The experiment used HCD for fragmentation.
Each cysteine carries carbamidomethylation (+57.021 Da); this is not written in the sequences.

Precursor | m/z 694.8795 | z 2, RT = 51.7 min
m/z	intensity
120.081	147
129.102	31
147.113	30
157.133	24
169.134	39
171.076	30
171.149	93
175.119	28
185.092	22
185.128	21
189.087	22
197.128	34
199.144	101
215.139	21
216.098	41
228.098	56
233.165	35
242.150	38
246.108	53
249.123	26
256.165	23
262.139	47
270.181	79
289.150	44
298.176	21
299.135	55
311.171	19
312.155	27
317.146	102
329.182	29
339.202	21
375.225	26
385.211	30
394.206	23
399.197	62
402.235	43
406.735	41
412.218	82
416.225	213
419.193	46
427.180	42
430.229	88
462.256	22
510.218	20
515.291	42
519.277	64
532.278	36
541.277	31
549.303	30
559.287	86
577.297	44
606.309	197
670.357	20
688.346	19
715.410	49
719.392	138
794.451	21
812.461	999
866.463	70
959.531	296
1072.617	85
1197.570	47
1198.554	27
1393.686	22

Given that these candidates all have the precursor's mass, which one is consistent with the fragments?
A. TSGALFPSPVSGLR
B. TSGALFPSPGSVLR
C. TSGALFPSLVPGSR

C, TSGALFPSLVPGSR.

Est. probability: 0.99
What each peak is: 812.461: y8, 959.531: y9, 416.225: y4, 120.081: immonium F, 317.146: b4, 430.229: b5, 559.287: b6-H2O, 1072.617: y10, 412.218: b5-H2O, 399.197: y4-NH3, 228.098: b3-H2O, 299.135: b4-H2O, 246.108: b3, 715.410: y7, 577.297: b6, 289.150: a4, 402.235: a5, 515.291: y5, 216.098: int SGA, 406.735: y8++, 169.134: int VP-CO, 242.150: int GAL, 197.128: int VP, 171.076: b2-H2O, 549.303: a6, 329.182: int SGAL, 175.119: y1, 157.133: int AL-CO, 185.092: int PS, 189.087: b2, 298.176: int PSL, 185.128: int AL, 794.451: y8-H2O